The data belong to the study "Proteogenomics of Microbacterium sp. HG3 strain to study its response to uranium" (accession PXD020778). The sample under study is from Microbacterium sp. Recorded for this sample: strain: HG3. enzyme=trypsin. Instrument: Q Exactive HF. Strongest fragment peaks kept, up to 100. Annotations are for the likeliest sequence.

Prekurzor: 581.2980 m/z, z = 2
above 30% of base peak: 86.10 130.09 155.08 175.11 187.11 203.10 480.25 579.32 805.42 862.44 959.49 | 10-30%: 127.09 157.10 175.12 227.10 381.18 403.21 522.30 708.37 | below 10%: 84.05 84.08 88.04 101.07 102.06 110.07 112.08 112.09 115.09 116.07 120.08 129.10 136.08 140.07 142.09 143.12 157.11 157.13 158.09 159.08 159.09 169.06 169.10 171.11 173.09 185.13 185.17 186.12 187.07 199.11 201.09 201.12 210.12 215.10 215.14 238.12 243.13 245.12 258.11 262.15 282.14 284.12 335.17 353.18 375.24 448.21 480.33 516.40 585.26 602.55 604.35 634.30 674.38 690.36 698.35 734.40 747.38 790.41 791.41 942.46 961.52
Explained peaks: y_1 +R at 175.12 | y_2 +S at 262.15 | y_3 +L at 375.24 | y_4 +F at 522.30 | y_5 +G at 579.32 | y_6 +E at 708.37 | y_7 +P at 805.42 | y_7^2+ at 403.21 | y_8 +G at 862.44 | y_9 +P at 959.49 | y_9^2+ at 480.25 | b_2 +TT at 203.10 | y_1-H2O at 157.11 | y_1-NH3 at 158.09 | y_2-NH3 at 245.12 | y_6-H2O at 690.36 | y_9-NH3 at 942.46 | b_3-H2O at 282.14 | a_2 at 175.11 | internal PG-CO at 127.09 | internal PG at 155.08 | internal EG-CO at 159.08 | internal EG-H2O at 169.06 | internal TP-CO at 171.11 | internal EG at 187.07 | internal TP at 199.11 | internal LS at 201.12 | internal PE at 227.10 | internal GPE at 284.12 | internal TPGP at 353.18 | internal PGPE at 381.18 | internal PGPEGF at 585.26 | Imm-E-H2O at 84.05 | Imm-L/I at 86.10 | Imm-E at 102.06 | Imm-R-NH3 at 112.09 | Imm-F at 120.08
Peptide: TTPGPEGFLSR (prob. 99%)
PTMs: none
Molecular formula: C51H80N14O17
Theoretical neutral mass: 1160.5826 Da
Precursor mass error: -1.0 ppm
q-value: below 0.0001
Measured neutral mass: 1160.581 Da
Residues whose order the peaks leave open: none